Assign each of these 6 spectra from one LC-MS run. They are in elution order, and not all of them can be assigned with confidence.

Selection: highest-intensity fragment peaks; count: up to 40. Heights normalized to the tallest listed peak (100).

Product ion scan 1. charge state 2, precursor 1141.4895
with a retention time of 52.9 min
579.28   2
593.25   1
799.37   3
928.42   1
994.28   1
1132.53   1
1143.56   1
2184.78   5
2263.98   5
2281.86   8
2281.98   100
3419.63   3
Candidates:
* FSQETSAESSGGSVEGYFAGER (weak, 60%)
* none of these (weak, 40%)
Observed mass: 2280.964 Da
Fragment ions:
579.28   2 y5
593.25   1 b5
799.37   3 y7
928.42   1 y8
994.28   1 n/a
1132.53   1 n/a
1143.56   1 n/a
2184.78   5 n/a
2263.98   5 n/a
2281.86   8 n/a
2281.98   100 p
3419.63   3 n/a

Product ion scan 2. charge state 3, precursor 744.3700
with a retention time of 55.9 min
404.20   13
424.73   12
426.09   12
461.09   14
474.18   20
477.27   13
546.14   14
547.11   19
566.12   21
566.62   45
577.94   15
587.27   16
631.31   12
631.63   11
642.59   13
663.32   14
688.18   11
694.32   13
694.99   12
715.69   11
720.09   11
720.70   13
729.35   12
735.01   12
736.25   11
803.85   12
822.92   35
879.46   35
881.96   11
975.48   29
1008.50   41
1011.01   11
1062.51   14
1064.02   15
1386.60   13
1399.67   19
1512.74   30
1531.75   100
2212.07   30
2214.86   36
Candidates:
* SQEELLGNVQASHQEFSSLK (strong, 90%)
Molecular formula: C95H151N27O35 | Precursor error: +0.7 ppm | Bonds covered: 7 of 19 | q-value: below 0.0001 | Observed mass: 2230.088 Da | Order not shown by the fragments: S1-Q2, G7-V9, Q10-A11, H13-K20
Fragment ions:
404.20   13 n/a
424.73   12 n/a
426.09   12 n/a
461.09   14 n/a
474.18   20 b4
477.27   13 n/a
546.14   14 n/a
547.11   19 n/a
566.12   21 n/a
566.62   45 n/a
577.94   15 n/a
587.27   16 b5
631.31   12 y11²⁺
631.63   11 n/a
642.59   13 n/a
663.32   14 n/a
688.18   11 n/a
694.32   13 n/a
694.99   12 n/a
715.69   11 n/a
720.09   11 n/a
720.70   13 n/a
729.35   12 y13-NH3²⁺
735.01   12 n/a
736.25   11 n/a
803.85   12 n/a
822.92   35 y15²⁺
879.46   35 y16²⁺
881.96   11 n/a
975.48   29 y8
1008.50   41 y18²⁺
1011.01   11 n/a
1062.51   14 y9
1064.02   15 y19-NH3²⁺
1386.60   13 n/a
1399.67   19 n/a
1512.74   30 n/a
1531.75   100 y14
2212.07   30 n/a
2214.86   36 n/a

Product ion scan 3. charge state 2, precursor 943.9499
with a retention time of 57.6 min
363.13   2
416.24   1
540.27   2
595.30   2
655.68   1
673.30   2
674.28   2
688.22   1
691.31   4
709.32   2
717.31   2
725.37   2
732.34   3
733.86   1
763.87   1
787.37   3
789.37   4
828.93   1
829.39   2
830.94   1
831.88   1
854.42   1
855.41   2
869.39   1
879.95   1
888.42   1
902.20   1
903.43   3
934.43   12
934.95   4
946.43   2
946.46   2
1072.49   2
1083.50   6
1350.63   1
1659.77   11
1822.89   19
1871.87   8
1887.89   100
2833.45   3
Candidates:
* INSM[+15.9949]QTIFFGHGPM[+15.9949]FK (strong, 90%)
Molecular formula: C86H127N21O23S2 | Precursor error: -0.1 ppm | Bonds covered: 6 of 15 | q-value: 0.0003 | Observed mass: 1885.885 Da | Order not shown by the fragments: I1-N2, S3-T6, G12-K16
Fragment ions:
363.13   2 int SM[+15.9949]Q
416.24   1 n/a
540.27   2 n/a
595.30   2 y5
655.68   1 n/a
673.30   2 b6-H2O
674.28   2 b6-NH3
688.22   1 n/a
691.31   4 b6
709.32   2 n/a
717.31   2 n/a
725.37   2 y7-CH4SO
732.34   3 y6
733.86   1 n/a
763.87   1 n/a
787.37   3 b7-NH3
789.37   4 y7
828.93   1 n/a
829.39   2 n/a
830.94   1 n/a
831.88   1 n/a
854.42   1 n/a
855.41   2 n/a
869.39   1 n/a
879.95   1 n/a
888.42   1 n/a
902.20   1 n/a
903.43   3 n/a
934.43   12 b8-NH3
934.95   4 p-H2O²⁺
946.43   2 n/a
946.46   2 n/a
1072.49   2 n/a
1083.50   6 y9
1350.63   1 n/a
1659.77   11 y14
1822.89   19 n/a
1871.87   8 n/a
1887.89   100 n/a
2833.45   3 n/a

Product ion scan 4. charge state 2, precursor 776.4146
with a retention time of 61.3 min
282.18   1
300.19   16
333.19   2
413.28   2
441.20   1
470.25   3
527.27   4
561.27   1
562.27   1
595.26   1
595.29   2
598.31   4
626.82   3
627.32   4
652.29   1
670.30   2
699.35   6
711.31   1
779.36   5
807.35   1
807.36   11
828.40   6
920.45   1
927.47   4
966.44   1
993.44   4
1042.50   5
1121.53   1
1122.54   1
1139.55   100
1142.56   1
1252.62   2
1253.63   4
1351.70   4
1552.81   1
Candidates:
* SIVIPDVETAGHWK (very strong, 99%)
Molecular formula: C71H110N18O21 | Precursor error: +3.4 ppm | Bonds covered: 11 of 13 | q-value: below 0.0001 | Observed mass: 1550.815 Da | Order not shown by the fragments: S1-I2, W13-K14
Fragment ions:
282.18   1 b3-H2O
300.19   16 b3
333.19   2 y2
413.28   2 b4
441.20   1 int PDVE
470.25   3 y3
527.27   4 y4
561.27   1 y10-H2O²⁺
562.27   1 n/a
595.26   1 n/a
595.29   2 n/a
598.31   4 y5
626.82   3 y11²⁺
627.32   4 y11²⁺ 13C
652.29   1 n/a
670.30   2 n/a
699.35   6 y6
711.31   1 n/a
779.36   5 n/a
807.35   1 n/a
807.36   11 n/a
828.40   6 y7
920.45   1 n/a
927.47   4 y8
966.44   1 n/a
993.44   4 n/a
1042.50   5 y9
1121.53   1 y10-H2O
1122.54   1 n/a
1139.55   100 y10
1142.56   1 n/a
1252.62   2 y11
1253.63   4 n/a
1351.70   4 y12
1552.81   1 n/a

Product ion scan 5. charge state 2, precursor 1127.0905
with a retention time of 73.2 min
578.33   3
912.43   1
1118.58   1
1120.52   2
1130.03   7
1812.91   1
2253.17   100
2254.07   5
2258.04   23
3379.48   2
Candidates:
* DLLVHPVTEEGASGVTAYLPGK (weak, 60%)
* none of these (weak, 40%)
Observed mass: 2252.166 Da
Fragment ions:
578.33   3 b5
912.43   1 n/a
1118.58   1 p-NH3²⁺
1120.52   2 n/a
1130.03   7 n/a
1812.91   1 y18
2253.17   100 p
2254.07   5 n/a
2258.04   23 n/a
3379.48   2 n/a

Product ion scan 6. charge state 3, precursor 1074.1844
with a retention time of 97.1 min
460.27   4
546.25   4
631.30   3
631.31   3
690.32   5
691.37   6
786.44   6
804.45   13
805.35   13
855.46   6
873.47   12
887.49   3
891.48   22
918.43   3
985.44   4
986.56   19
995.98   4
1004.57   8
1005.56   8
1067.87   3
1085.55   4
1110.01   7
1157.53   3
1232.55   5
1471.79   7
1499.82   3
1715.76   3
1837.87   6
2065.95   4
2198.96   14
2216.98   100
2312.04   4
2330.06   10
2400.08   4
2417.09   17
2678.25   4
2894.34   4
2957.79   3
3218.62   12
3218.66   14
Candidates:
* LTLSEFISLPMGTVENQQAQDIDDDWVR (strong, 90%)
Molecular formula: C140H218N36O49S | Precursor error: -2.5 ppm | Bonds covered: 9 of 27 | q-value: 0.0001 | Observed mass: 3219.531 Da | Order not shown by the fragments: L1-F6, P10-Q18, A19-D21, W26-R28
Fragment ions:
460.27   4 y3
546.25   4 n/a
631.30   3 n/a
631.31   3 n/a
690.32   5 y5
691.37   6 b6
786.44   6 b7-H2O
804.45   13 b7
805.35   13 y6
855.46   6 n/a
873.47   12 b8-H2O
887.49   3 n/a
891.48   22 b8
918.43   3 y7
985.44   4 n/a
986.56   19 b9-H2O
995.98   4 n/a
1004.57   8 b9
1005.56   8 b9 13C
1067.87   3 n/a
1085.55   4 n/a
1110.01   7 n/a
1157.53   3 n/a
1232.55   5 y10
1471.79   7 b14-H2O
1499.82   3 n/a
1715.76   3 n/a
1837.87   6 n/a
2065.95   4 n/a
2198.96   14 y19-H2O
2216.98   100 y19
2312.04   4 y20-H2O
2330.06   10 y20
2400.08   4 y21-NH3
2417.09   17 y21
2678.25   4 n/a
2894.34   4 n/a
2957.79   3 n/a
3218.62   12 n/a
3218.66   14 n/a

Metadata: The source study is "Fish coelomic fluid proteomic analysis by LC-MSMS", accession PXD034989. The study characterises the proteome of rainbow trout coelomic fluid and looks for proteins that explain why salmonid eggs stay viable after ovulation. Coelomic fluid from three salmonid species was compared with ovarian fluid from non-salmonid fishes. Rainbow trout coelomic fluid was also fractionated by gel filtration and anion exchange, and the fractions that preserved egg viability were analysed. Cleaved with trypsin. The mass spectrometer was timsTOF Pro.